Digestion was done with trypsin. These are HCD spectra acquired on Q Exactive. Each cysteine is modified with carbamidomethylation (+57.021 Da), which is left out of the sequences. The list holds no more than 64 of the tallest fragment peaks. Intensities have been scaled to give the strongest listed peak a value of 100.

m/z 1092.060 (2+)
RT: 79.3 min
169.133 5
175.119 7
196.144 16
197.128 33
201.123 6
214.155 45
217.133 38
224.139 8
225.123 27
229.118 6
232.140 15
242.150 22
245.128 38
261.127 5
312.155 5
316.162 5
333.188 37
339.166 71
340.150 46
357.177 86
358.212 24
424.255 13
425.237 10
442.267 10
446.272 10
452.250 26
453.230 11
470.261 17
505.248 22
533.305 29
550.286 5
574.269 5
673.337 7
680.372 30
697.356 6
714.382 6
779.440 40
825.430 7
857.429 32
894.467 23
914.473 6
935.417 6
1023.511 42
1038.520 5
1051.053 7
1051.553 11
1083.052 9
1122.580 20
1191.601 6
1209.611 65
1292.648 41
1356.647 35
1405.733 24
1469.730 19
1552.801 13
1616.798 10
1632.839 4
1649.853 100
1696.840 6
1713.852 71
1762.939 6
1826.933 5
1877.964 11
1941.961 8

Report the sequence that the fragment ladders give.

The uncharged mass of the precursor at m/z 1092.060 (2+) is 2182.105 Da.

Reading the y ions from the C-terminus, with water plus a proton (19.018) as the start:
y1 175.119: +156.101 = R
y2 232.140: +57.021 = G
y3 333.188: +101.048 = T
y4 446.272: +113.084 = L/I
y5 533.305: +87.033 = S
y6 680.372: +147.067 = F
y7 779.440: +99.068 = V
y8 894.467: +115.027 = D
y9 1023.511: +129.044 = E
y10 1122.580: +99.069 = V
y11 1209.611: +87.031 = S
y12 1356.647: +147.036 = M(+15.99)
y13 1469.730: +113.083 = L/I
y14 1616.798: +147.068 = F
y15 1713.852: +97.054 = P
y16 1826.933: +113.081 = L/I
y17 1941.961: +115.028 = D
Beyond the last y ion, up to the whole peptide (MH+): 241.15 = a gap consistent with L/I + Q

b ions: N-terminus first, starting mass one proton (1.007):
b2 242.150: +241.143 = a gap consistent with L/I + Q
b3 357.177: +115.027 = D
b4 470.261: +113.084 = L/I
b6 714.382: +244.121 = a gap consistent with F + P, or L/I + M

Together the steps give (241.143 Da)DLPFLM[+15.9949]SVEDVFSLTGR, with each open stretch written as its mass. L = Leu or Ile.

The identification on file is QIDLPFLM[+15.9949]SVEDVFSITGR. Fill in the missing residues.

The gap of 241.143 is QI, calculated 241.143.
The whole peptide comes to 2182.098 Da, against 2182.105 measured.

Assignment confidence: 99%
Fragment assignments: 175.119 y1, 232.140 y2, 333.188 y3, 446.272 y4, 533.305 y5, 680.372 y6, 779.440 y7, 894.467 y8, 1023.511 y9, 1122.580 y10, 1209.611 y11, 1356.647 y12, 1469.730 y13, 1616.798 y14, 1713.852 y15, 857.429 y15++, 1826.933 y16, 1941.961 y17, 242.150 b2, 357.177 b3, 470.261 b4, 714.382 b6, 316.162 y3-NH3, 1191.601 y11-H2O, 1292.648 y12-CH4SO, 1405.733 y13-CH4SO, 1552.801 y14-CH4SO, 1649.853 y15-CH4SO, 1696.840 y15-NH3, 825.430 y15-CH4SO++, 1762.939 y16-CH4SO, 1877.964 y17-CH4SO, 224.139 b2-H2O, 225.123 b2-NH3, 339.166 b3-H2O, 340.150 b3-NH3, 452.250 b4-H2O, 453.230 b4-NH3, 550.286 b5-NH3, 697.356 b6-NH3, 214.155 a2, 442.267 a4, 1083.052 parent-H2O++, 201.123 int SI, 217.133 int PF-CO, 229.118 int ID, 245.128 int PF, 261.127 int LM[+15.9949], 358.212 int LPF, 505.248 int PFLM[+15.9949]